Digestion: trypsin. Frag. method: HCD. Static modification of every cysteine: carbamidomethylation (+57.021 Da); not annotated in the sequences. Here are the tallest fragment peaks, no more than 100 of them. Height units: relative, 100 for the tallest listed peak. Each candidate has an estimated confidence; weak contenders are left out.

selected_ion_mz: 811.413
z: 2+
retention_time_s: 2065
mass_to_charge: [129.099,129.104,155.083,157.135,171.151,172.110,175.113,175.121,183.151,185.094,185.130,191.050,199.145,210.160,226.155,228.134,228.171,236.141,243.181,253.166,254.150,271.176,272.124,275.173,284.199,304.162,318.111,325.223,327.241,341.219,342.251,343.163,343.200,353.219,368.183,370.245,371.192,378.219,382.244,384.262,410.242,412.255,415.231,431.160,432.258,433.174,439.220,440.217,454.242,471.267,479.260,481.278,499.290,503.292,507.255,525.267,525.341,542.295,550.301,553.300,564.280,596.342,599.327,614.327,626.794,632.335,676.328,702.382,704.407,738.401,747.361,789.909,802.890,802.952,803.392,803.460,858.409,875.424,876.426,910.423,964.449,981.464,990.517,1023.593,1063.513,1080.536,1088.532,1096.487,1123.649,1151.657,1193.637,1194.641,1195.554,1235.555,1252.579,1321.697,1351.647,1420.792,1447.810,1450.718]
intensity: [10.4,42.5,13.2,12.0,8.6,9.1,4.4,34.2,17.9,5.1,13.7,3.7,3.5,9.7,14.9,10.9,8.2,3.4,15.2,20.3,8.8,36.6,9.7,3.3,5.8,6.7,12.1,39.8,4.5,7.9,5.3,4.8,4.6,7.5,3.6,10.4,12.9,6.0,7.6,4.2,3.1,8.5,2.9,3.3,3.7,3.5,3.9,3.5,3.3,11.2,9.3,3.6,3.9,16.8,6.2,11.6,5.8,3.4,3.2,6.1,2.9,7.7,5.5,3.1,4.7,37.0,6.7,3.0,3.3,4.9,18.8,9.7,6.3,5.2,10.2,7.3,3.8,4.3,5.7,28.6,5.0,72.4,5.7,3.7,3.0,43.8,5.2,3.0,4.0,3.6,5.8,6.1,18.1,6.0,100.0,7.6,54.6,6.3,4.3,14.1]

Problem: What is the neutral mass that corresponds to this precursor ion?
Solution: 1620.811 Da, found by subtracting 1.00728 from the m/z and multiplying the difference by 2.

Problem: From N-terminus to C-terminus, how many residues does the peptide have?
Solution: 14 residues in total.

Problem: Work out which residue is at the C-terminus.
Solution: R, arginine.

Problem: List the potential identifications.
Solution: {"[Carbamyl]-KVVGDVAYDEAKER": 0.99}

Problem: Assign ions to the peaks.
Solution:
m/z 171.151: int. VV-CO
m/z 172.110: b1
m/z 175.121: y1
m/z 199.145: int. VV
m/z 243.181: a2
m/z 253.166: b2-H2O
m/z 254.150: b2-NH3
m/z 271.176: b2
m/z 272.124: int. VGD
m/z 304.162: y2
m/z 342.251: a3
m/z 343.163: int. GDVA
m/z 353.219: b3-NH3
m/z 370.245: b3
m/z 371.192: int. VVGD
m/z 410.242: b4-NH3
m/z 415.231: y3-NH3
m/z 432.258: y3
m/z 503.292: y4
m/z 525.267: b5-NH3
m/z 542.295: b5
m/z 614.327: y5-H2O
m/z 626.794: y11^2
m/z 632.335: y5
m/z 676.328: y12^2
m/z 747.361: y6
m/z 910.423: y7
m/z 981.464: y8
m/z 1063.513: y9-NH3
m/z 1080.536: y9
m/z 1195.554: y10
m/z 1235.555: y11-NH3
m/z 1252.579: y11
m/z 1351.647: y12
m/z 1450.718: y13